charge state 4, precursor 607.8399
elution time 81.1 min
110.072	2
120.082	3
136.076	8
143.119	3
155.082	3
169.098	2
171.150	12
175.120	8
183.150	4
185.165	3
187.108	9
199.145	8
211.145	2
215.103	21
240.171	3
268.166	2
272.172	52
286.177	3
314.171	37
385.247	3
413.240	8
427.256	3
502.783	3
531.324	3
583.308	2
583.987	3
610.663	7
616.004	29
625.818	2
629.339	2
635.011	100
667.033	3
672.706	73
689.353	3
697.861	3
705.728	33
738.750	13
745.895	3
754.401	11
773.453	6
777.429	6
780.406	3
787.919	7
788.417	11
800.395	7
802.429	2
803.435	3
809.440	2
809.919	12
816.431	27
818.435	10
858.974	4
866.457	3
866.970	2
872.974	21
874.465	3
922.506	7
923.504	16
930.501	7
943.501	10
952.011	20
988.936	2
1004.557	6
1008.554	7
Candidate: VDVVLGPIQLQTPPRREEEPR
Estimated confidence: 0.99
Competing matches: nothing close
Molecular formula: C106H178N32O33; Precursor error: +2.9 ppm; Matched intensity: 75%; Bonds covered: 11 of 20; Neutral mass: 2427.330 Da; Residues the ladder does not order: V1-D2, P7-I8, Q11-T12, P13-E19
What each peak is:
110.072	2 = none
120.082	3 = none
136.076	8 = none
143.119	3 = none
155.082	3 = internal GP
169.098	2 = none
171.150	12 = internal VV-CO
175.120	8 = y1
183.150	4 = internal PI-CO
185.165	3 = none
187.108	9 = a2
199.145	8 = internal VV
211.145	2 = internal PI
215.103	21 = b2
240.171	3 = none
268.166	2 = internal LGP
272.172	52 = y2
286.177	3 = a3
314.171	37 = b3
385.247	3 = a4
413.240	8 = b4
427.256	3 = internal DVVL
502.783	3 = none
531.324	3 = none
583.308	2 = y9(2+)
583.987	3 = none
610.663	7 = none
616.004	29 = y15(3+)
625.818	2 = none
629.339	2 = none
635.011	100 = y16(3+)
667.033	3 = none
672.706	73 = y17(3+)
689.353	3 = y11-NH3(2+)
697.861	3 = y11(2+)
705.728	33 = y18(3+)
738.750	13 = y19(3+)
745.895	3 = y12-NH3(2+)
754.401	11 = y12(2+)
773.453	6 = none
777.429	6 = none
780.406	3 = none
787.919	7 = none
788.417	11 = none
800.395	7 = none
802.429	2 = none
803.435	3 = none
809.440	2 = none
809.919	12 = y13-NH3(2+)
816.431	27 = none
818.435	10 = y13(2+)
858.974	4 = none
866.457	3 = y14-NH3(2+)
866.970	2 = none
872.974	21 = none
874.465	3 = none
922.506	7 = none
923.504	16 = y15(2+)
930.501	7 = none
943.501	10 = y16-NH3(2+)
952.011	20 = y16(2+)
988.936	2 = none
1004.557	6 = none
1008.554	7 = y17(2+)

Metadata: Source species: Homo sapiens. Sample conditions: material: saliva; clinical group: healthy. The digestion used trypsin. Fragmentation was done with HCD.